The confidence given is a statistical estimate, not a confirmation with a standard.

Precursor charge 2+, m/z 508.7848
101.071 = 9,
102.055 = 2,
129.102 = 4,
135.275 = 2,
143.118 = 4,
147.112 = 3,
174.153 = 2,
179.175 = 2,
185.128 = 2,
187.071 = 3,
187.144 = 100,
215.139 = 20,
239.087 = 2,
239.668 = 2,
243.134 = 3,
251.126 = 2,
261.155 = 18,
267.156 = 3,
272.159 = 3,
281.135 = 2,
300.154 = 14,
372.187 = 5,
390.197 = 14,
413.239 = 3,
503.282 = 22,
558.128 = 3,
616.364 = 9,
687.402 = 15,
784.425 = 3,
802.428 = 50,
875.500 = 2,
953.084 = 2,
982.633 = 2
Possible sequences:
1. TLDAILEGGK (very high)
Modified residues: none | Calculated monoisotopic mass: 1015.5550 Da | Mass error: +0.1 ppm | Intensity explained: 86% | Backbone bonds with an ion: 7 of 9 | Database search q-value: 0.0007
Annotated peaks:
mz,ion
102.055,imm. E
129.102,y1-H2O
147.112,y1
185.128,int. AI
187.071,int. DA
187.144,a2
215.139,b2
243.134,int. LE
261.155,y3
300.154,int. LDA
372.187,y4-H2O
390.197,y4
413.239,int. LDAI
503.282,y5
616.364,y6
687.402,y7
802.428,y8

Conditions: Species sampled: Clostridioides difficile 630. The study follows the proteome of Clostridioides difficile 630Δerm adapting to a sublethal dose of the antimicrobial peptide nisin. Cultures in three biological replicates were sampled before treatment and 90 and 180 min after nisin addition. Cytosolic and membrane-enriched fractions were analysed separately by gel-based LC-MS/MS. Sample details: strain: 630Δerm; genotype: wild type; material: cells; medium: brain heart infusion; treatment: none (control, before nisin); time: 0 min; extract: membrane fraction; method: Q Exactive, top10 DDA. The protease here was trypsin. Peptides were fragmented with HCD.